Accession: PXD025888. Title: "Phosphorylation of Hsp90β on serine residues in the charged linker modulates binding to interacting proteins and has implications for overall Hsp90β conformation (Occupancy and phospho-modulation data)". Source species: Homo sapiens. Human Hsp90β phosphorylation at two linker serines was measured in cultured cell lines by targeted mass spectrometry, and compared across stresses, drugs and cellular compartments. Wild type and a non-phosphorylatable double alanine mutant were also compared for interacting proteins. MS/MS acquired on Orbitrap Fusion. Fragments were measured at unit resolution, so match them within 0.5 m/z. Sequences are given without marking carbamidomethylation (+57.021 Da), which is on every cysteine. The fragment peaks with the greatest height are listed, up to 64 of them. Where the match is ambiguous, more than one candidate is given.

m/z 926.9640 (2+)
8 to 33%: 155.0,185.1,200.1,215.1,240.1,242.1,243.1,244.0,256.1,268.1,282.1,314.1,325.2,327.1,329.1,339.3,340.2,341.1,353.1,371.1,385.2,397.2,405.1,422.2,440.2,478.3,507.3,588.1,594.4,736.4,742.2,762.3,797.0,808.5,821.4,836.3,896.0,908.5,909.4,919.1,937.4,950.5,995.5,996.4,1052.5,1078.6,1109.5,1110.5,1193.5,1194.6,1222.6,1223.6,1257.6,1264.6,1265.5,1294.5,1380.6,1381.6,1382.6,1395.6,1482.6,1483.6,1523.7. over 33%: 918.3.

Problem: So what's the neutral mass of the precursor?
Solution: 1851.913 Da, the result of (m/z minus 1.00728) times 2.

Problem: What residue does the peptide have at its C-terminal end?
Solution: Lysine, i.e. K.

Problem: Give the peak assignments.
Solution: 155.0 is y1 +K(+8.01) | 268.1 is y2 +I | 339.3 is y3 +A | 507.3 is y5 +PA | 594.4 is y6 +S | 821.4 is y8 +QV | 950.5 is y9 +E | 1078.6 is y10 +Q | 1193.5 is y11 +D | 1264.6 is y12 +A | 1395.6 is y13 +M | 1482.6 is y14 +S | 243.1 is b2 +EL | 371.1 is b3 +Q | 353.1 is b3-18 | 440.2 is b4-18 | 215.1 is a2 | 918.3 is precursor-18^2 | 1194.6 is y11+i | 1265.5 is y12+i | 1483.6 is y14+i

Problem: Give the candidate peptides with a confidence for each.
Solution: ELQSMADQEQVSPAAIK(+8.01) [near certain, 99%]

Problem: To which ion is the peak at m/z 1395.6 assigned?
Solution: m/z: 1395.6 | Ion: y13 | Description: the last 13 residues (MADQEQVSPAAIK), charge 1+

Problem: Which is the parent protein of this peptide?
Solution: Pyrroline-5-carboxylate reductase 1, mitochondrial (PYCR1, P32322), residues 267 to 283.

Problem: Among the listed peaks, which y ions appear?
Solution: y1, y2, y3, y5, y6, y8, y9, y10, y11, y12, y13 and y14.